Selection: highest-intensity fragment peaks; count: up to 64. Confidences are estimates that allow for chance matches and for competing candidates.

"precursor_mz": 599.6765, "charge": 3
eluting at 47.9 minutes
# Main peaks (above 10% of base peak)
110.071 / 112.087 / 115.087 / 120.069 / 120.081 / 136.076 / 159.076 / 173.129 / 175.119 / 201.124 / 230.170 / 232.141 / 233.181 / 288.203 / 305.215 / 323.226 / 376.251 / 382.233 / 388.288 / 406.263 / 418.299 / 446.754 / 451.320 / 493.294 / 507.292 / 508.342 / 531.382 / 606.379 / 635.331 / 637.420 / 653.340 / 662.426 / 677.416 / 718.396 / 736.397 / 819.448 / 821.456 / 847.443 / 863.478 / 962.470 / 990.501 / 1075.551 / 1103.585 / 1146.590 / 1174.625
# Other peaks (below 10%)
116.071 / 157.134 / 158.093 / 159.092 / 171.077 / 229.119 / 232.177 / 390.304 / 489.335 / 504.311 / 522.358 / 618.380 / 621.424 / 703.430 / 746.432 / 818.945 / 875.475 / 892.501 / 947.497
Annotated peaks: 175.119: y1 +R; 232.141: y2 +G; 382.233: y6²⁺; 892.501: y7 +E; 446.754: y7²⁺; 406.263: b1 +[TMTpro]-T; 493.294: b2 +S; 606.379: b3 +L; 677.416: b4 +A; 158.093: y1-NH3; 746.432: y6-NH3; 875.475: y7-NH3; 990.501: y8-NH3; 1174.625: y10-NH3; 1103.585: b8-H2O; 112.087: imm. R-NH3; 120.081: imm. F; 305.215: cleaved tag
Sequence: [TMTpro]-TSLALDESLFR[Dimethyl]GR
Confidence in the match: favoured, 75%
Measured neutral mass: 1796.008 Da

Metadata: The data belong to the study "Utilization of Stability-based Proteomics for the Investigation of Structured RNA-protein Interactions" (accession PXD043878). Sample origin: Homo sapiens. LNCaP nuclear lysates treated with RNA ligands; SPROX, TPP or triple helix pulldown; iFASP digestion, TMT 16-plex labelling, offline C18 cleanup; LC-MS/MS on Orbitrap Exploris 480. Conditions of this sample: strain: LNCaP; material: nuclear lysate. The digestion used trypsin. Acquired on Orbitrap Exploris 480 with HCD.